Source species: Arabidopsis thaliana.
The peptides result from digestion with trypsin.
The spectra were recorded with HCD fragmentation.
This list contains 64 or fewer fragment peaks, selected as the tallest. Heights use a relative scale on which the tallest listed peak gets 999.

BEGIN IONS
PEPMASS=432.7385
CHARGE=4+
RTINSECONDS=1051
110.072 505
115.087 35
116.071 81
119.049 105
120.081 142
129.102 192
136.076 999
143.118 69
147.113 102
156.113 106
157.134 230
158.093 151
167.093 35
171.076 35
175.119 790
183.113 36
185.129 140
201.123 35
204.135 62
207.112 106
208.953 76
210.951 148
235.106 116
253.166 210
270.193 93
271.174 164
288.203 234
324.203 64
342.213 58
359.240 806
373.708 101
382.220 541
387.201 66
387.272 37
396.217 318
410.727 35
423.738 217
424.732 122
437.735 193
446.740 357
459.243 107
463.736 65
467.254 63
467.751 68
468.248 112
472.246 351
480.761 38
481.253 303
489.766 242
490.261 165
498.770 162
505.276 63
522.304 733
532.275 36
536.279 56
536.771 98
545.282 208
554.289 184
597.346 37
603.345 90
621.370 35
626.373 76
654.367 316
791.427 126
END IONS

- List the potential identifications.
  IRVNGGGHTSQVYAIR - 0.99

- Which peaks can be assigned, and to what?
  y1 175.12; y2 288.20; y3 359.24; y4 522.30; y5 621.37; b2 270.19; b6 597.35; b7 654.37; b8 791.43; b8^2 396.22; b9^2 446.74; b10^2 490.26; b11^2 554.29; y1-NH3 158.09; y2-NH3 271.17; y3-NH3 342.21; y4-NH3 505.28; b2-NH3 253.17; b9-H2O^2 437.74; b10-H2O^2 481.25; b11-H2O^2 545.28; a7 626.37; int AI-CO 157.13; int AI 185.13; int YA-CO 207.11; int YA 235.11; imm. H 110.07; imm. Y 136.08

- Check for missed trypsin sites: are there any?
  The enzyme failed to cut after R2, giving a count of 1.

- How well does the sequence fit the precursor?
  The m/z should be 432.7380 in theory, so the error is +1.3 ppm.